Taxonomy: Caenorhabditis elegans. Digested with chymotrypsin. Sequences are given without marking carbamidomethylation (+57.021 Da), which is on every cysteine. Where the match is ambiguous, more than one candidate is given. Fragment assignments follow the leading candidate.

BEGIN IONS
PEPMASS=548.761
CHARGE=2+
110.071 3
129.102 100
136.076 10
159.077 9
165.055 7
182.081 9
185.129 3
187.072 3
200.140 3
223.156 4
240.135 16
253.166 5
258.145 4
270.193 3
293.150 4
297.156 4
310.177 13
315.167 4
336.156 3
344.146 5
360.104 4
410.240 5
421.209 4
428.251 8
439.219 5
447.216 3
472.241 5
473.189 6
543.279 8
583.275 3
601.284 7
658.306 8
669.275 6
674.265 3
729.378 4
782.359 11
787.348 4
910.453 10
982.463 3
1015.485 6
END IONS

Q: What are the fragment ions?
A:
- y2, 310.177
- y6, 782.359
- immonium Y, 136.076
- y7, 910.453
- y1, 182.081
- a2, 159.077
- b5, 543.279
- b6, 658.306
- b4, 428.251
- y5, 669.275
- int. LDDE, 473.189
- int. LDD, 344.146
- b4-18, 410.240
- y3, 439.219
- int. KLDD, 472.241
- b3-18, 297.156
- b7, 787.348
- b3, 315.167
- y3-18, 421.209
- int. DDE, 360.104
- y2-17, 293.150
- b2, 187.072
- y7-17(2+), 447.216

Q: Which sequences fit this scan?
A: {"DAKLDDEKY": "99%"}

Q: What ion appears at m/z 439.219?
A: m/z 439.219, ion y3, the last 3 residues (EKY), charge 1+.

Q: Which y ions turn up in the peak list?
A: y1, y2, y3, y5, y6 and y7.

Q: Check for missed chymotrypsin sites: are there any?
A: No cut occurred after L4, so the count is 1.

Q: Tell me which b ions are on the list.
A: b2, b3, b4, b5, b6 and b7.